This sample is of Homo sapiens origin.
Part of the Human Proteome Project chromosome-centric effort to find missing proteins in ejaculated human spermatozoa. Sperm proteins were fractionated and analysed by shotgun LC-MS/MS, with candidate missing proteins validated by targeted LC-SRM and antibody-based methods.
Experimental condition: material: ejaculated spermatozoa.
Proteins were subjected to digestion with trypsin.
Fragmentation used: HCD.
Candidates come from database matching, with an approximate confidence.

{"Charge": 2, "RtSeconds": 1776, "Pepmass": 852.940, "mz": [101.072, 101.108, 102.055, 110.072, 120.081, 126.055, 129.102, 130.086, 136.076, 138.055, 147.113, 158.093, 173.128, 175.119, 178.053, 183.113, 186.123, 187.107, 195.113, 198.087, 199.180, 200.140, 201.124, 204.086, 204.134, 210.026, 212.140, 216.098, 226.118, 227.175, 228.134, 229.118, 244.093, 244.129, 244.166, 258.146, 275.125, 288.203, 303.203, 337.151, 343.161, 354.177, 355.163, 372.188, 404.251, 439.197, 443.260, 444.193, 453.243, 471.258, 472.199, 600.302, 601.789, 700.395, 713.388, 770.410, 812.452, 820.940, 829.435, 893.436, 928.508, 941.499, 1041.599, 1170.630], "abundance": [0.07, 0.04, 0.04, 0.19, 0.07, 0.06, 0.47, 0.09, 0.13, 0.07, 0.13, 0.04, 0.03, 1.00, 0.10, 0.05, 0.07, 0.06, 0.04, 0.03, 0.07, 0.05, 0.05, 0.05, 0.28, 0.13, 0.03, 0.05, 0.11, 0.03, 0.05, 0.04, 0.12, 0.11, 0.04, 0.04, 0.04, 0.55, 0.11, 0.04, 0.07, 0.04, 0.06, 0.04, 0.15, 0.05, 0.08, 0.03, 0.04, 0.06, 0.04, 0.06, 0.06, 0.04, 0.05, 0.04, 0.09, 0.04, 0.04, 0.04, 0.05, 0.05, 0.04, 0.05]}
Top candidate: KDQVELVENM(+15.99)VTVGK
Assignment confidence: high, 90%
Modified residues: oxidation on M10
Monoisotopic mass: 1703.8764 Da
Explained intensity: 44%
Protein: Adenosine 5'-monophosphoramidase HINT3 (HINT3, Q9NQE9)
Location: 101-115
Organism: Homo sapiens
Order not shown by the fragments: K1-D2, N9-M10
Fragment matches: 101.072 imm Q, 101.108 a1, 102.055 imm E, 129.102 y1-18, 130.086 y1-17, 147.113 y1, 186.123 y2-18, 187.107 y2-17, 204.134 y2, 226.118 b2-18, 244.129 b2, 258.146 internal-TVG, 303.203 y3, 343.161 internal-DQV, 354.177 b3-18, 355.163 b3-17, 372.188 b3, 404.251 y4, 443.260 a4, 453.243 b4-18, 471.258 b4, 600.302 b5, 601.789 b10^2, 700.395 y7-64, 713.388 b6, 812.452 b7, 893.436 y8, 928.508 y9-64, 941.499 b8, 1041.599 y10-64, 1170.630 y11-64